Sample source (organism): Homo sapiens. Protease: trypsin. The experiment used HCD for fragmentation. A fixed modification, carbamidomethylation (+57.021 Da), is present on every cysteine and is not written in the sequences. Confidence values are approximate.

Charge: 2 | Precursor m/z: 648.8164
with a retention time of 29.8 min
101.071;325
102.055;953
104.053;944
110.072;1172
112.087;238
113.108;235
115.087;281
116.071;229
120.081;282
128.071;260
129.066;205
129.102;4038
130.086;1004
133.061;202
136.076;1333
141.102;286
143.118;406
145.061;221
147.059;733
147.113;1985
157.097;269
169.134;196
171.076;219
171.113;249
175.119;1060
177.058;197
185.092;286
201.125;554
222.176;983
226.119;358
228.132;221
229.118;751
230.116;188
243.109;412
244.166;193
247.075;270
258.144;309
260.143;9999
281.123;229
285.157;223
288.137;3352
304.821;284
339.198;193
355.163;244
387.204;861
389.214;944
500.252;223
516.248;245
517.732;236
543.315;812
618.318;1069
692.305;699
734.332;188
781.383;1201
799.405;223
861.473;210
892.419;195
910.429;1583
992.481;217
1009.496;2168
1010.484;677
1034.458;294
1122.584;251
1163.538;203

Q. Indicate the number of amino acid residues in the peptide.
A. Residue count: 10.

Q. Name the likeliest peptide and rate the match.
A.
1) [Carbamyl]-MLVEYTQNQK (very strong)

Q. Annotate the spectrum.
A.
- a2+, 260.143
- y1-H2O+, 129.102
- b2+, 288.137
- y8+, 1009.496
- y1+, 147.113
- y7+, 910.429
- imm Y, 136.076
- y6+, 781.383
- y5+, 618.318
- y1-NH3+, 130.086
- imm E, 102.055
- y3+, 389.214
- imm M, 104.053
- b3+, 387.204
- VE internal, 229.118
- a1+, 147.059
- VE-CO internal, 201.125
- QN internal, 243.109
- imm Q, 101.071
- y2-NH3+, 258.144
- y9+, 1122.584
- b4+, 516.248
- y4-NH3+, 500.252
- y8-NH3+, 992.481
- y7-H2O+, 892.419

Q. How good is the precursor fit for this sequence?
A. The theoretical m/z is 648.8163, which gives an error of +0.2 ppm.